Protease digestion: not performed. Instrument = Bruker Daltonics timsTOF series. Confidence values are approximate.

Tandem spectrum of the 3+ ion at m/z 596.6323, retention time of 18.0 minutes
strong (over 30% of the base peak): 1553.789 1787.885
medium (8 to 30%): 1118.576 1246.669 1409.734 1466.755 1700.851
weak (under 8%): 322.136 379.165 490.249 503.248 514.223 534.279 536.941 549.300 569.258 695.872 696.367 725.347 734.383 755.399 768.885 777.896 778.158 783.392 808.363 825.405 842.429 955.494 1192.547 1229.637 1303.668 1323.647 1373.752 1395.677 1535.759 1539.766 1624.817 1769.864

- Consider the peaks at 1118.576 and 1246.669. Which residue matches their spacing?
  Taking the difference yields 128.093, in agreement with lysine (K), residue mass 128.095.

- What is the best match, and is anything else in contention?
  SFSGYKIYPGHGRRY
Confidence in the match: confident, 99%

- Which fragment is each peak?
  842.429 y7, 503.248 y8 2+, 1118.576 y9, 1246.669 y10, 1409.734 y11, 1466.755 y12, 1553.789 y13, 1700.851 y14, 322.136 b3, 783.392 b7, 534.279 y4-NH3, 825.405 y7-NH3, 1229.637 y10-NH3, 1535.759 y13-H2O, 768.885 y13-NH3 2+, 755.399 a7, 1787.885 p

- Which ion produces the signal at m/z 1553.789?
  m/z 1553.789 is identified as y13, representing the last 13 residues (SGYKIYPGHGRRY), charge 1+.

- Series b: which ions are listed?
  b3 and b7.

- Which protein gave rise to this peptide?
  Large ribosomal subunit protein eL24 (RPL24, P83731), residues 7 to 21.

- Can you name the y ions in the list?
  y7, y8, y9, y10, y11, y12, y13 and y14.